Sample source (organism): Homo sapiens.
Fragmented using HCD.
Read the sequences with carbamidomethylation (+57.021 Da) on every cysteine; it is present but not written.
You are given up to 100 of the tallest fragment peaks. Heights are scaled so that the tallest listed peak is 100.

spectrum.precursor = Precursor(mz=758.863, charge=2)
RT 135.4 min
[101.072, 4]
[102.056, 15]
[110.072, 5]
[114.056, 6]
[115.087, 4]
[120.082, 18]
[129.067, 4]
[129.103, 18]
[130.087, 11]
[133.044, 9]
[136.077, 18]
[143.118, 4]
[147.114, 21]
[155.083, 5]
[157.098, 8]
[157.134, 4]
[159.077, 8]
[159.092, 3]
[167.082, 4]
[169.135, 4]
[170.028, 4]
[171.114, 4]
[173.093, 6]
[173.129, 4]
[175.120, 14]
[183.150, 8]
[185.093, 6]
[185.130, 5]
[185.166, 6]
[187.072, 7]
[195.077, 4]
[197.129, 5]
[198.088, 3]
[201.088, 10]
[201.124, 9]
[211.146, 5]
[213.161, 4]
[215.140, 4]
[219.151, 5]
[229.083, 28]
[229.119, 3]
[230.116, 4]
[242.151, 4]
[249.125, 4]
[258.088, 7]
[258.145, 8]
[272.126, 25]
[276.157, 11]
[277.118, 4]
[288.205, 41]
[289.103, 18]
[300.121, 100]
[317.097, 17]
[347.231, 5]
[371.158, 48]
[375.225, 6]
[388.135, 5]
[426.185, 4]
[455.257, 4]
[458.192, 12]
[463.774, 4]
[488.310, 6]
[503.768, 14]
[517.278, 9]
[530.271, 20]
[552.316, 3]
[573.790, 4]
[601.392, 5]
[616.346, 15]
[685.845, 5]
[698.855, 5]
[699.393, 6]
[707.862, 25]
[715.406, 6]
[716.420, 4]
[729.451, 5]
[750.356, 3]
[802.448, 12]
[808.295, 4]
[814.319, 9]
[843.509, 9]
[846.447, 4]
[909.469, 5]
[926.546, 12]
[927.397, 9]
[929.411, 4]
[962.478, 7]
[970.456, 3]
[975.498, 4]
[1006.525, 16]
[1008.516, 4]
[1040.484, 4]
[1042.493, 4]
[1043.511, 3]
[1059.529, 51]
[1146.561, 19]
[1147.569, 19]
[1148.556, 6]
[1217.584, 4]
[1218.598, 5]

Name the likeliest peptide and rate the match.
[Acetyl]-ADAASPCSVVNDLR
Posterior probability: 99%

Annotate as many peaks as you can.
| m/z | ion |
|---|---|
| 114.056 | b1 |
| 133.044 | immonium C(cam) |
| 157.098 | SP-CO internal |
| 159.077 | AS internal |
| 167.082 | SP-H2O internal |
| 175.120 | y1 |
| 185.093 | SP internal |
| 187.072 | DA internal |
| 201.088 | a2 |
| 201.124 | DL-CO internal |
| 229.083 | b2 |
| 229.119 | DL internal |
| 230.116 | AAS internal |
| 272.126 | a3 |
| 288.205 | y2 |
| 300.121 | b3 |
| 371.158 | b4 |
| 458.192 | b5 |
| 517.278 | y4 |
| 530.271 | y9(2+) |
| 573.790 | y10(2+) |
| 616.346 | y5 |
| 715.406 | y6 |
| 750.356 | prec-NH3(2+) |
| 802.448 | y7 |
| 962.478 | y8 |
| 1042.493 | y9-NH3 |
| 1059.529 | y9 |
| 1146.561 | y10 |
| 1147.569 | y10 iso1 |

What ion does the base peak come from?
m/z 300.121, ion b3, the first 3 residues (ADA), charge 1+.

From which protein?
Thimet oligopeptidase (THOP1, P52888), residues 12 to 25.

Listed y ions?
y1, y2, y4, y5, y6, y7, y8, y9 and y10.